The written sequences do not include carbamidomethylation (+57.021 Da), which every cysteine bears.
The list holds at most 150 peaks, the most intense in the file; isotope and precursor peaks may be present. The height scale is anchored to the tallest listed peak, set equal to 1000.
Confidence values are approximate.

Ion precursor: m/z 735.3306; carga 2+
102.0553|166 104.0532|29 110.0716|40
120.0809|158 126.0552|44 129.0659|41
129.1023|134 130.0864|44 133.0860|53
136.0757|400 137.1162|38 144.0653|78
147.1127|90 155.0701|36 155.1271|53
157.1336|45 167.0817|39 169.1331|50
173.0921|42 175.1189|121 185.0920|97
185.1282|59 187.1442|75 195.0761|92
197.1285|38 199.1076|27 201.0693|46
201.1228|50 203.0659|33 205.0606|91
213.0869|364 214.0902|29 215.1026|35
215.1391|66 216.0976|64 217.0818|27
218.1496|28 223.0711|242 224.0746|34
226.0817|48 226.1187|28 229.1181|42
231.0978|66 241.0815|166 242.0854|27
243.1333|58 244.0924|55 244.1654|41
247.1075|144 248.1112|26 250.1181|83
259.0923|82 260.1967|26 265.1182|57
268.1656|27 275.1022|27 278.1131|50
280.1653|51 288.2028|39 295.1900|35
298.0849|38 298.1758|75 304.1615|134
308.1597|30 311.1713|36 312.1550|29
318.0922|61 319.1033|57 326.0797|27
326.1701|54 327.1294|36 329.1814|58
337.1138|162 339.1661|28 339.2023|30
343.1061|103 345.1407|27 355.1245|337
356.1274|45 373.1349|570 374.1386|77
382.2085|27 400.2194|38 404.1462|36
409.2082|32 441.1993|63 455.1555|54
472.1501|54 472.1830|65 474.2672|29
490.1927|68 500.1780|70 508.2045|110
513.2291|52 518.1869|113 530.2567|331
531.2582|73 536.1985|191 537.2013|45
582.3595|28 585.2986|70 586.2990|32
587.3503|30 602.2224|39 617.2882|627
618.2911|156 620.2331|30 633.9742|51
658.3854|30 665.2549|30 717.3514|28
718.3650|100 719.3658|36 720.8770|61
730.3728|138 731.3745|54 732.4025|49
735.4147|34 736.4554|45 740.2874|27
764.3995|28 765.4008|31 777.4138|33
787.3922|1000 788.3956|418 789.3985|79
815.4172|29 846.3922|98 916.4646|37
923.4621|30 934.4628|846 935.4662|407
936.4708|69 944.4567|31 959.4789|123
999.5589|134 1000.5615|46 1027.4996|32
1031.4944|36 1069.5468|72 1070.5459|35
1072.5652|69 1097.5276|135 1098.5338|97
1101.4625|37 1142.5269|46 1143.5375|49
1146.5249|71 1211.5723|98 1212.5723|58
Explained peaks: y1+ +R 175.12 | y2+ +E 304.16 | y4+ +PE 530.26 | y5+ +S 617.29 | y6+ +L 730.37 | y7+ +G 787.39 | y8+ +F 934.46 | y9+ +Y 1097.53 | y10+ +N 1211.57 | b2+ +(+42.01)-ES 259.09 | b3+ +N 373.13 | b4+ +Y 536.20 | b6+ +FG 740.29 | y4-NH3+ 513.23 | b2-H2O+ 241.08 | b3-H2O+ 355.12 | b4-H2O+ 518.19 | b5-H2O+ 665.25 | a1+ 144.07 | a2+ 231.10 | a3+ 345.14 | a4+ 508.20 | SP-H2O internal 167.08 | SP internal 185.09 | LS internal 201.12 | NY-CO internal 250.12 | NY internal 278.11 | LSP-H2O internal 280.17 | LSP internal 298.18 | immonium E 102.06 | immonium F 120.08 | immonium Y 136.08 | b2-H2O+ isotope 242.09 | b3-H2O+ isotope 356.13 | b3+ isotope 374.14 | y4+ isotope 531.26 | b4+ isotope 537.20 | y5+ isotope 618.29 | y6+ isotope 731.37 | y7+ isotope 788.40 | y7+ 2nd isotope 789.40 | y8+ isotope 935.47 | y8+ 2nd isotope 936.47 | y9+ isotope 1098.53 | y10+ isotope 1212.57
Candidates:
  (+42.01)-ESNYFGLSPEER, 0.99
Mods: acetylation on the N-terminus | Chemical formula: C64H92N16O24 | Backbone bonds with an ion: 9 of 11 | From protein: OTU domain-containing protein 4 (OTUD4, Q01804) | Protein positions: 436-447 | Neutral mass: 1468.647 Da | Order not shown by the fragments: E1-S2, P9-E10

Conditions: Sample organism: Homo sapiens. Conditions of this sample: strain: A549; material: cells; treatment: TNF-alpha; extract: FLAG-TNF receptor complex pull-down, in-gel digestion; method: SILAC labelling; fraction: 2. Enzymatic digestion was performed using trypsin. Acquired with HCD fragmentation.